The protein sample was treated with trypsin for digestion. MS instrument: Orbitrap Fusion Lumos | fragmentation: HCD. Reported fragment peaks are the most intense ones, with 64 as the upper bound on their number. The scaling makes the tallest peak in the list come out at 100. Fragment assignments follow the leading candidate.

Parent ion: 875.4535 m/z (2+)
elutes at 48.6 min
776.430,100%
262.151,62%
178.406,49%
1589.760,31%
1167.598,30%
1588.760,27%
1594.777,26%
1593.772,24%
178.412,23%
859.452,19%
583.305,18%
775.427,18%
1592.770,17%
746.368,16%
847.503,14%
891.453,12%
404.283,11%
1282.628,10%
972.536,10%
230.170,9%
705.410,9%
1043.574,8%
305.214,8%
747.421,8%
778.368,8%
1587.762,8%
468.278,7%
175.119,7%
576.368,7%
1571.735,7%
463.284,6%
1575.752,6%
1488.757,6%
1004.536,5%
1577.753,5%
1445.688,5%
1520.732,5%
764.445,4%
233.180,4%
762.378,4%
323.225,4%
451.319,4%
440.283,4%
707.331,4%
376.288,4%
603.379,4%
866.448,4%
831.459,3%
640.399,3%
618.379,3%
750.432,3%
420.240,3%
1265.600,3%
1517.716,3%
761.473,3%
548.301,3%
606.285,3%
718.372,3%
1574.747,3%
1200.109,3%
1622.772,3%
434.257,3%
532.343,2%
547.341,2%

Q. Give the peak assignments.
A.
y1 175.119
y2 262.151
y6 606.285
y7 707.331
y8 778.368
y9 891.453
y10 1004.536
y11 1167.598
y12 1282.628
b1 468.278
b2 583.305
b3 746.368
b4 859.452
b5 972.536
b6 1043.574
b11 1488.757
y12-NH3 1265.600
a1 440.283
a3 718.372
a4 831.459
parent-H2O^2 866.448
cleaved tag 305.214

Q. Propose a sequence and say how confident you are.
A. [+304.2071]-YDYILATASADSR [very high]

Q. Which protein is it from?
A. DNA excision repair protein ERCC-8 (ERCC8, Q13216), residues 198 to 210.

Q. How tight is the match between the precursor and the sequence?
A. Error in ppm: +1.1 (calculated m/z 875.4526).